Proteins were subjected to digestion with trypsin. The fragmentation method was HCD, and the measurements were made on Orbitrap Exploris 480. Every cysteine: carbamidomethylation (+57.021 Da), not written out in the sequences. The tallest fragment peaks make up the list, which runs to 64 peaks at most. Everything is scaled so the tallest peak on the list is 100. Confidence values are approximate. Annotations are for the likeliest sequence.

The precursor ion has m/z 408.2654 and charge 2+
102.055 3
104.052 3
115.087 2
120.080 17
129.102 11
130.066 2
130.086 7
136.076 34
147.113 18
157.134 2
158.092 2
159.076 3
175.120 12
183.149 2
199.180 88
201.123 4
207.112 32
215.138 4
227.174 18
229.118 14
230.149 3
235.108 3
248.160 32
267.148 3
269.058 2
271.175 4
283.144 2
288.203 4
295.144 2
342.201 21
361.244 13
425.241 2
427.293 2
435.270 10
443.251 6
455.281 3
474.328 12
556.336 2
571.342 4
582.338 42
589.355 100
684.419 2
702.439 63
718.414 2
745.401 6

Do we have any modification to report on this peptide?
The answer is no.

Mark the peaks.
589.355 y_5, 199.180 a_2, 702.439 y_6, 248.160 y_2, 342.201 b_3, 147.113 y_1, 227.174 b_2, 229.118 int LD, 361.244 y_3, 474.328 y_4, 129.102 y_1-H2O, 130.086 y_1-NH3, 443.251 int DLLT, 215.138 int LT, 571.342 y_5-H2O, 201.123 int LD-CO, 230.149 y_2-H2O, 455.281 b_4, 427.293 a_4

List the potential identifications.
LLDLLTK (98%)

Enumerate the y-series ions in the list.
y1, y2, y3, y4, y5 and y6.

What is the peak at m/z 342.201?
At m/z 342.201: b_3, corresponding to the first 3 residues (LLD), charge 1+.

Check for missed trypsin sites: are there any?
Missed cleavages: none.